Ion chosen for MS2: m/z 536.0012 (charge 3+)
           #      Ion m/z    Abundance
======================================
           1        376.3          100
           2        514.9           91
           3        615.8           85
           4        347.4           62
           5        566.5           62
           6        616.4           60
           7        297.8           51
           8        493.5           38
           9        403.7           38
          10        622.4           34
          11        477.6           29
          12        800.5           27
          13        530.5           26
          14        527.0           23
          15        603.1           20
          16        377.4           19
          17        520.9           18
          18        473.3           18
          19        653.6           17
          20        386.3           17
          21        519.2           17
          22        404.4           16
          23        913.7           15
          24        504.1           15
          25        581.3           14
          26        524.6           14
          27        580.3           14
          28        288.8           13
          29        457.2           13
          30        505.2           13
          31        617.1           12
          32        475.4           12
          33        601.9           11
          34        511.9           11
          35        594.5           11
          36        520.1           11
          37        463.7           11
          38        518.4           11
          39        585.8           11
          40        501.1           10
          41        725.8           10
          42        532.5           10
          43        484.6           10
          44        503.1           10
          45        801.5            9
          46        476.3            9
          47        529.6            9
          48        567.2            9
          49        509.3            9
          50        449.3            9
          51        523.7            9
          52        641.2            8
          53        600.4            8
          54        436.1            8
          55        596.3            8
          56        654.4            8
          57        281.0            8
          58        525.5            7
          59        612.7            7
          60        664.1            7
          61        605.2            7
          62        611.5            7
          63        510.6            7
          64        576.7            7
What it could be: {"K[TMT6plex]VHVIFNYK[TMT6plex]": "less likely", "[TMT6plex]-KVHVIFNYK[TMT6plex]": "less likely"}
Too few site-determining ions to place the modification firmly.
Precursor neutral mass: 1604.982 Da
Peak assignments for the leading candidate: 376.3 (y1), 615.8 (b8²⁺), 347.4 (b4²⁺), 566.5 (a3), 297.8 (b3²⁺), 403.7 (b5²⁺), 477.6 (b6²⁺), 800.5 (y4), 377.4 (y1 M+1), 653.6 (y3), 913.7 (y5), 594.5 (b3), 801.5 (y4 M+1), 654.4 (y3 M+1)

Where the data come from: This one is from Mus musculus. Recorded for this sample: strain: RAW 264.7; material: macrophage cells; extract: streptavidin enrichment of probe-crosslinked proteins. Digest: trypsin. The data were collected using CID fragmentation. MS2 resolution: low (0.5 m/z tolerance).